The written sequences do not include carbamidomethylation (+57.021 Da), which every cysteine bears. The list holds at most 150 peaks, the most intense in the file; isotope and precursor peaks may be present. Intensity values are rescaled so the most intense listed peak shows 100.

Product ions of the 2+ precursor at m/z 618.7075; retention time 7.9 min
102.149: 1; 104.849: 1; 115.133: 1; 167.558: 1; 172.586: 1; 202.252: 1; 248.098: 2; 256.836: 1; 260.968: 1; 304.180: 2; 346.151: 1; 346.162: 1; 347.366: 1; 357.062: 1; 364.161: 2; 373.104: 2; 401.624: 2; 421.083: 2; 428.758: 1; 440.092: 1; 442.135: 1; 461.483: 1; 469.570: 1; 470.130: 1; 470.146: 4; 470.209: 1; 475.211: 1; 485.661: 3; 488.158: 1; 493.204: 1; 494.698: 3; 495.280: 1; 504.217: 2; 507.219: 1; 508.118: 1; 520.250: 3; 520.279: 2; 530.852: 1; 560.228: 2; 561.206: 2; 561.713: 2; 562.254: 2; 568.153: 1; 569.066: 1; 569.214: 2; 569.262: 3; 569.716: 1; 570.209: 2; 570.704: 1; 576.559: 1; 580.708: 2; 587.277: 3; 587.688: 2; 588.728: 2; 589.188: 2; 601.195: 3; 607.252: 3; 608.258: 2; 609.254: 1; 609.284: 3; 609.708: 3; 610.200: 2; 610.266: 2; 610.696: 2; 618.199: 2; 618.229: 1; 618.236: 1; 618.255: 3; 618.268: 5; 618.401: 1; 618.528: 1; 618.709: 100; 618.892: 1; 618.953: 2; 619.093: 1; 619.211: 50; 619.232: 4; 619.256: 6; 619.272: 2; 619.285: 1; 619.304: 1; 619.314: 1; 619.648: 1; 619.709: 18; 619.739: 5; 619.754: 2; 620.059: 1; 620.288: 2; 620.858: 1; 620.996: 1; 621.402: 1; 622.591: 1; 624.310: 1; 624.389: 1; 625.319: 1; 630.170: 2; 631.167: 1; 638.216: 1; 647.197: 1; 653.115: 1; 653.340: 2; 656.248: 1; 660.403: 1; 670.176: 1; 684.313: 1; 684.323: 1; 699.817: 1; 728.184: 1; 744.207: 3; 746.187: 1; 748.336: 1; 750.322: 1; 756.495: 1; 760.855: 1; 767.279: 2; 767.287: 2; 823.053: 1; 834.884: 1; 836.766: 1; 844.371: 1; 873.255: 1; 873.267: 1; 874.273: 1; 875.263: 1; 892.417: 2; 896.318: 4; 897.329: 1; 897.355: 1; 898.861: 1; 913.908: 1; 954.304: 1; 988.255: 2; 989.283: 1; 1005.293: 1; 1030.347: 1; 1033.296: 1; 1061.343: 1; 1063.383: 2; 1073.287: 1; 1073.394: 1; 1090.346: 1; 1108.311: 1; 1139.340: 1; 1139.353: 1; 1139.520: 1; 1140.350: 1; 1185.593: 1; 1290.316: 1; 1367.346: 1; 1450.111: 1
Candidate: none found
Observed mass: 1235.400 Da

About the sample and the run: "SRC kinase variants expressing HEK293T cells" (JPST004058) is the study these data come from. organism=Homo sapiens. Sample details: strain: HEK293T; material: cell lysate; extract: TiO2 phosphopeptide enrichment. The digestion used trypsin.